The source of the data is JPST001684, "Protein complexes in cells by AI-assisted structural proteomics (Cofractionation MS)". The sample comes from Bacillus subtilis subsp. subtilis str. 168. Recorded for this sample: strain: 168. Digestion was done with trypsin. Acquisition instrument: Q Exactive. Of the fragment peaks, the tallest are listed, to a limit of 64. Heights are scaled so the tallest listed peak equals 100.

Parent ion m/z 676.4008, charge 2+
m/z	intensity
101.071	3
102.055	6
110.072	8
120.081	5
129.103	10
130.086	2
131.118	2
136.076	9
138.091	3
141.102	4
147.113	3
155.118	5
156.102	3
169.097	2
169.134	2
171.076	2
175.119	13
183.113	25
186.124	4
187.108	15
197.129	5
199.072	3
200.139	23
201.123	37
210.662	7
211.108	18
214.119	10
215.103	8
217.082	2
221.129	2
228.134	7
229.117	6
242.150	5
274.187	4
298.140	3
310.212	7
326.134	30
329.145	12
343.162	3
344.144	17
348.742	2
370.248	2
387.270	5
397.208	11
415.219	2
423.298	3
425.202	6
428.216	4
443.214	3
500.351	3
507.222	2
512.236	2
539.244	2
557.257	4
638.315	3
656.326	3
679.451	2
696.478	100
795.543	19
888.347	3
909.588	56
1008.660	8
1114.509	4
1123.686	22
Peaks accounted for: a1+ = 102.055, internal VP-CO = 169.134, y1+ = 175.119, internal VN-CO = 186.124, internal VD-CO = 187.108, internal VP = 197.129, a2+ = 201.123, b2-H2O+ = 211.108, internal VN = 214.119, internal VD = 215.103, b2+ = 229.117, y2+ = 274.187, internal PVI = 310.212, b3-H2O+ = 326.134, internal DVN = 329.145, b3+ = 344.144, y6++ = 348.742, y3-NH3+ = 370.248, y3+ = 387.270, a4+ = 415.219, internal PVII = 423.298, b4-H2O+ = 425.202, internal VDVN = 428.216, b4+ = 443.214, y4+ = 500.351, b5-H2O+ = 539.244, b5+ = 557.257, b6-H2O+ = 638.315, b6+ = 656.326, y6-NH3+ = 679.451, y6+ = 696.478, y7+ = 795.543, y8+ = 909.588, y9+ = 1008.660, y10+ = 1123.686
Candidate sequences:
  EVDVNVPVIIVR (99%)
Mods: none
Intensity explained: 74%
Bond coverage: 9 of 11
Species: Bacillus subtilis
Residues the ladder does not order: E1-V2, P7-V8